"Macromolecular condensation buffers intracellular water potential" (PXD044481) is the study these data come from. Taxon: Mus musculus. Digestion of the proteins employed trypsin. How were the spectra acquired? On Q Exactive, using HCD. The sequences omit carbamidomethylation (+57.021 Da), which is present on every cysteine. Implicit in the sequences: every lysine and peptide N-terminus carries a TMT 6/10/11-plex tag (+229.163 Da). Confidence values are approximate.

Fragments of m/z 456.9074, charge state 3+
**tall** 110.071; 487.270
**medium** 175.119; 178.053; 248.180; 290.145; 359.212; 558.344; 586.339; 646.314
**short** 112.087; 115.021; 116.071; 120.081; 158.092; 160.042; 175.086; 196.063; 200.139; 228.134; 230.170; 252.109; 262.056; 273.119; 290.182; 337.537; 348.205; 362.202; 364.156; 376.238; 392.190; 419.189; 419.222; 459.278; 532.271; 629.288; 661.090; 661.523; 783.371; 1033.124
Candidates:
* EQVHNLEDR	high
Modifications: only the fixed ones
Theoretical neutral mass: 1367.6996 Da
Error: +0.5 ppm
Matched intensity: 80%
Cleavages seen: 8 of 8
Taxon: Mus musculus
Precursor neutral mass: 1367.700 Da
Stretches of unproven order: none
Interpreted peaks: y1 175.119; y2 290.145; y3 419.189; y4 532.271; y5 646.314; y6 783.371; y6(2+) 392.190; b1 359.212; b2 487.270; b3 586.339; b4(2+) 362.202; b5(2+) 419.222; y1-17 158.092; y2-17 273.119; y5-17 629.288; a2 459.278; a3 558.344; internal-QV-28 200.139; internal-QV 228.134; internal-HN 252.109; immonium H 110.071; immonium R-17 112.087; cleaved tag 230.170